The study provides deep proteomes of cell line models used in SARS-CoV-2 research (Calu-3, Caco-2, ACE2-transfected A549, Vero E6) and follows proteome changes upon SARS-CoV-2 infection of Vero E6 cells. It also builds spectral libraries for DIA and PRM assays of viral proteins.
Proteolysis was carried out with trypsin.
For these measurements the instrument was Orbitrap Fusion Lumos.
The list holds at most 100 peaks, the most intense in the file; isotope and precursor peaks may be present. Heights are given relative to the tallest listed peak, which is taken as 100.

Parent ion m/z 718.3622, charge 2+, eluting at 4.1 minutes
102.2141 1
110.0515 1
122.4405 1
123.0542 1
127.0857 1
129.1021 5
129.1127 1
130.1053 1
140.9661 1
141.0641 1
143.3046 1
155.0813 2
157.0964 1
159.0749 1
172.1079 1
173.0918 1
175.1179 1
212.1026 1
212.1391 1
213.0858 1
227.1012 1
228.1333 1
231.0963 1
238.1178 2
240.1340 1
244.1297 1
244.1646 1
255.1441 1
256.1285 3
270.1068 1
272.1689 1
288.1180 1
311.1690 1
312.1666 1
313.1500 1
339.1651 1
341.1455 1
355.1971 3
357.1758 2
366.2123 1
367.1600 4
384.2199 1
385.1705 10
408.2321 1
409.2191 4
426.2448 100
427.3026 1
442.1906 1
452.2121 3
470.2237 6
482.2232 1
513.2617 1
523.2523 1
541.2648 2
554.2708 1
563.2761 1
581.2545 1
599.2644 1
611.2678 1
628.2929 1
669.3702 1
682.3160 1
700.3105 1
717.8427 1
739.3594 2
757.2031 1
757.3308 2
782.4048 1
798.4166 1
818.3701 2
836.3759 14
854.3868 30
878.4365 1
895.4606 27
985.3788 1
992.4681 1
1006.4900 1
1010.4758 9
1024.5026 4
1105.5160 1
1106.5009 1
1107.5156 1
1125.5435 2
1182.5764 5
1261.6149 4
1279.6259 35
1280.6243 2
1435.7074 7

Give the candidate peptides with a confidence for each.
GVPGTEPEKDPGPR
Confidence: near certain, 99%
Alternative assignments: none in contention

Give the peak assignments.
| m/z | ion |
|---|---|
| 175.12 | y1+ |
| 272.17 | y2+ |
| 426.24 | y4+ |
| 669.37 | y6+ |
| 798.42 | y7+ |
| 1024.50 | y9+ |
| 1125.54 | y10+ |
| 563.28 | y10++ |
| 1182.58 | y11+ |
| 1279.63 | y12+ |
| 157.10 | b2+ |
| 311.17 | b4+ |
| 541.26 | b6+ |
| 895.46 | b9+ |
| 1010.48 | b10+ |
| 554.27 | b11++ |
| 1261.61 | b13+ |
| 255.14 | y2-NH3+ |
| 312.17 | y3-NH3+ |
| 408.23 | y4-H2O+ |
| 409.22 | y4-NH3+ |
| 1006.49 | y9-H2O+ |
| 523.25 | b6-H2O+ |
| 878.44 | b9-NH3+ |
| 992.47 | b10-H2O+ |
| 129.10 | a2+ |
| 127.09 | internal-PG-CO |
| 141.06 | internal-GT-H2O |
| 155.08 | internal-PG |
| 159.07 | internal-GT |
| 213.09 | internal-DP |
| 227.10 | internal-EP |
| 231.10 | internal-TE |
| 238.12 | internal-PGT-H2O |
| 244.13 | internal-KD |
| 256.13 | internal-PGT |
| 270.11 | internal-DPG |
| 288.12 | internal-GTE |
| 355.20 | internal-PEK |
| 367.16 | internal-DPGP |
| 385.17 | internal-PGTE |
| 470.22 | internal-PEKD |
| 482.22 | internal-PGTEP |
| 611.27 | internal-PGTEPE |
| 129.11 | Imm-R |
| 130.11 | a2+ isotope |
| 1280.62 | y12+ isotope |